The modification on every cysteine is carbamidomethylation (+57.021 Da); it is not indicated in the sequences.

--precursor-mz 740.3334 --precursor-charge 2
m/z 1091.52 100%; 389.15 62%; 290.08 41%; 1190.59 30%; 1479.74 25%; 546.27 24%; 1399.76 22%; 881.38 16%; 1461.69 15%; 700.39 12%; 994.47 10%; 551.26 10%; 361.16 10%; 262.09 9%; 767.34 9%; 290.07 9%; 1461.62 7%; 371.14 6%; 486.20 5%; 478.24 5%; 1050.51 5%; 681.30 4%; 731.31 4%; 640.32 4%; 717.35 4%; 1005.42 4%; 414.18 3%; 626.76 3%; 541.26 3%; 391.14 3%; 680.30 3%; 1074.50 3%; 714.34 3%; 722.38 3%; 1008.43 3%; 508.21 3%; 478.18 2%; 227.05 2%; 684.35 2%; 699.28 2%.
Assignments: 551.26 = y4 | 680.30 = y5 | 767.34 = y6 | 881.38 = y7 | 994.47 = y8 | 1091.52 = y9 | 546.27 = y9^2 | 1190.59 = y10 | 290.08 = b2 | 389.15 = b3 | 486.20 = b4 | 1074.50 = y9-NH3 | 371.14 = b3-H2O | 262.09 = a2 | 361.16 = a3 | 731.31 = parent-H2O^2
Peptide call: CEVPINSEFNDR [99%]
Modified residues: only the fixed ones
Elemental formula: C61H94N18O23S
Calculated mass: 1478.6460 Da
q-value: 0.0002
From protein: Phosphotransferase (PBANKA_1122900, A0A509AM85)
Protein positions: 22-33
Organism: Plasmodium berghei
Neutral mass: 1478.652 Da
Residues whose order the peaks leave open: C1-E2, F9-R12

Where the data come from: The proteins were cleaved with trypsin. Instrument used: timsTOF Pro.